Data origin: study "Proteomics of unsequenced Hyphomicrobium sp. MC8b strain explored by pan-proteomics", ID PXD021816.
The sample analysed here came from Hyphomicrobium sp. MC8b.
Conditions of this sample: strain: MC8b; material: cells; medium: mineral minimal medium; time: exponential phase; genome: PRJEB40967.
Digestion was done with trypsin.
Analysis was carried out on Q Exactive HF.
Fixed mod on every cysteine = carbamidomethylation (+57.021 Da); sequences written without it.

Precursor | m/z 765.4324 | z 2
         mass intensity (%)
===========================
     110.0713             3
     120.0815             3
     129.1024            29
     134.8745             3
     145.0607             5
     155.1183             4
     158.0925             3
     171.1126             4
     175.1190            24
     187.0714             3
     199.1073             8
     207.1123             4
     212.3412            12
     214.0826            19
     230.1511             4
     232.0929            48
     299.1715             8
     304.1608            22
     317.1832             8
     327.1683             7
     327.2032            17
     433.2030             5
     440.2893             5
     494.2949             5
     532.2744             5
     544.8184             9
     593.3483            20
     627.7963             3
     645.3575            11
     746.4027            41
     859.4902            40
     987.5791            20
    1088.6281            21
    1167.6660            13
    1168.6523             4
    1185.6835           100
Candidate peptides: {"SGSLPTKLTIVEER": "firm, 99%"}
Modifications: none
Elemental formula: C66H116N18O23
Calculated mass: 1528.8461 Da
Precursor mass error: +2.7 ppm
Bonds covered: 12 of 13
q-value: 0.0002
From protein: Protein translocase subunit SecD (secD, N0B5R6)
Protein positions: 349-362
Stretches of unproven order: S1-G2
Assigned peaks: 145.0607 is b2 | 158.0925 is y1-NH3 | 171.1126 is int PT-CO | 175.1190 is y1 | 199.1073 is int PT | 214.0826 is b3-H2O | 230.1511 is int TK | 232.0929 is b3 | 304.1608 is y2 | 327.1683 is b4-H2O | 327.2032 is int PTK | 433.2030 is y3 | 440.2893 is int LPTK | 494.2949 is y8++ | 532.2744 is y4 | 544.8184 is y9++ | 593.3483 is y10++ | 645.3575 is y5 | 746.4027 is y6 | 859.4902 is y7 | 987.5791 is y8 | 1088.6281 is y9 | 1167.6660 is y10-H2O | 1168.6523 is y10-NH3 | 1185.6835 is y10